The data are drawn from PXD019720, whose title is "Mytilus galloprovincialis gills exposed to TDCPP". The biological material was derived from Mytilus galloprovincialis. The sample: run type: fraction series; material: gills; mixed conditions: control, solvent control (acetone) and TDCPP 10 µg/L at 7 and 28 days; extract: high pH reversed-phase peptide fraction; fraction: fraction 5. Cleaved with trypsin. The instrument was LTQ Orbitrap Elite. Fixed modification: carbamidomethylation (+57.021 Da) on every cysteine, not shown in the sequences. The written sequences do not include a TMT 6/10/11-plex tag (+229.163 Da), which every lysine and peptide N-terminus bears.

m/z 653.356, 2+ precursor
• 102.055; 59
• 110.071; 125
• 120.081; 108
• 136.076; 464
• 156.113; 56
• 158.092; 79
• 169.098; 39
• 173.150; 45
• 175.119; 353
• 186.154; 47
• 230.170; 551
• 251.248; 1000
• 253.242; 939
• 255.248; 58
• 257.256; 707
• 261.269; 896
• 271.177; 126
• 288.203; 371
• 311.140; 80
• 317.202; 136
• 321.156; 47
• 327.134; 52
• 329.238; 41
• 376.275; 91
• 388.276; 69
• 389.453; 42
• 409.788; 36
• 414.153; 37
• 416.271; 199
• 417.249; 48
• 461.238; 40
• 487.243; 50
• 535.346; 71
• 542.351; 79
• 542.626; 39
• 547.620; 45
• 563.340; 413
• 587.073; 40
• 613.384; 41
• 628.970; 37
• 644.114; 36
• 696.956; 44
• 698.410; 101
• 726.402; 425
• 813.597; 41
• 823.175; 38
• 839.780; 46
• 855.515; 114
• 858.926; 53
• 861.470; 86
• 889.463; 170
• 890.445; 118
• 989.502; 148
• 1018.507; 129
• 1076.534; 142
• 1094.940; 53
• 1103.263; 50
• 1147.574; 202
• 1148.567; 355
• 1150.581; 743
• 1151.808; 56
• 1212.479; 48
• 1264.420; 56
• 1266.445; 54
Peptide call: SVFYYEIR
Match confidence: 99%
Elemental formula: C60[13C]4H93N12[15N]O16
Matched intensity: 38%
Backbone bonds with an ion: 7 of 7
Protein's organism: Mytilus galloprovincialis
Precursor neutral mass: 1304.697 Da
Ions assigned:
E immonium	102.06
F immonium	120.08
Y immonium	136.08
y1-17	158.09
y1	175.12
whole tag	230.17
y2-17	271.18
y2	288.20
b1	317.20
a2	388.28
b2	416.27
y3	417.25
a3	535.35
b3	563.34
a4	698.41
b4	726.40
a5	861.47
b5	889.46
y6	890.45
y7	989.50
b6	1018.51